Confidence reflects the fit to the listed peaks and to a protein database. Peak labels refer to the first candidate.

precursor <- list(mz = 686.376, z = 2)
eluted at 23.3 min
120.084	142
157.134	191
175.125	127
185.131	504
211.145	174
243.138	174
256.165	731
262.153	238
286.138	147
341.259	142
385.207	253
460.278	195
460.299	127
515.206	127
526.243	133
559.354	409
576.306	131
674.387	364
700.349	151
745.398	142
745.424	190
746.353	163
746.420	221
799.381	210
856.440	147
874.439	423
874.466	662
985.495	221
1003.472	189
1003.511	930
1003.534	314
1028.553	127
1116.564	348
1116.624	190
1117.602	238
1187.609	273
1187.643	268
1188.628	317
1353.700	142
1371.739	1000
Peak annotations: 262.153 -> y(2); 559.354 -> y(5); 674.387 -> y(6); 745.424 -> y(7); 874.466 -> y(8); 1003.511 -> y(9); 1187.643 -> y(11); 185.131 -> b(2); 256.165 -> b(3); 985.495 -> y(9)-H2O; 157.134 -> a(2); 385.207 -> int AALE
Peptide: IAALEEADVVVSR, probability 0.99
PTMs: none
Chemical formula: C59H102N16O21
Intensity explained: 44%
Cleavages seen: 8 of 12
Residues the ladder does not order: I1-A2, S12-R13

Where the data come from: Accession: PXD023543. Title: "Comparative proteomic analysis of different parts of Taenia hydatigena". Organism(s): Taenia hydatigena. The protease used was trypsin. Recorded on TripleTOF 5600.